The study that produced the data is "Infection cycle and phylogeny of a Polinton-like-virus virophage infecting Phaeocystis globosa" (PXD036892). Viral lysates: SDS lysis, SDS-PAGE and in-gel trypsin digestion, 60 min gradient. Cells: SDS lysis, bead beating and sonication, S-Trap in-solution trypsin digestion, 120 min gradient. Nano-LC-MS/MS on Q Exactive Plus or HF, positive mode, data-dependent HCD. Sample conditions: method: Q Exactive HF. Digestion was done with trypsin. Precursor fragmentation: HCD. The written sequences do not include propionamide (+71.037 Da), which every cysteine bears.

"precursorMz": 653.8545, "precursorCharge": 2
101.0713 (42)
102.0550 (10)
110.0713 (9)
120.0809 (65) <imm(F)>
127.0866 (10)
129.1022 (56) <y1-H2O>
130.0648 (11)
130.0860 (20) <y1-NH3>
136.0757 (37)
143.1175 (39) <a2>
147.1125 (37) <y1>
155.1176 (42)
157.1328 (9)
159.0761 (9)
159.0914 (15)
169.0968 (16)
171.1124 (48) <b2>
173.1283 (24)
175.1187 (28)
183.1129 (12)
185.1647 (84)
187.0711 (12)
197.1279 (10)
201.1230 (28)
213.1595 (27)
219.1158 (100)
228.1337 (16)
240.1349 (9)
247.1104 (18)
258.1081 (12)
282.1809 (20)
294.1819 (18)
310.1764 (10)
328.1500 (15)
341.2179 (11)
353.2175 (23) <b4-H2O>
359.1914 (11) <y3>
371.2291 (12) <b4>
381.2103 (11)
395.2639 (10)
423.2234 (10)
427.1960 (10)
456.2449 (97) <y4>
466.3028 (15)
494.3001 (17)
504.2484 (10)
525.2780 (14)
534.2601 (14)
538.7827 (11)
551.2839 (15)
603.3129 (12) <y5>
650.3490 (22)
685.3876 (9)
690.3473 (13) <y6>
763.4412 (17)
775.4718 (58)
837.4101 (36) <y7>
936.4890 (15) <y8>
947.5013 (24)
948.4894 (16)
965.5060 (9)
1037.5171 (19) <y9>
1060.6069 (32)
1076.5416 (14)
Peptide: VAVTVFSFPPDK
Estimated confidence: 0.99
Formula: C63H95N13O17
Calculated mass: 1305.6969 Da
Precursor mass error: -1.9 ppm
Bond coverage: 9 of 11
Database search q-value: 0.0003
Neutral mass: 1305.694 Da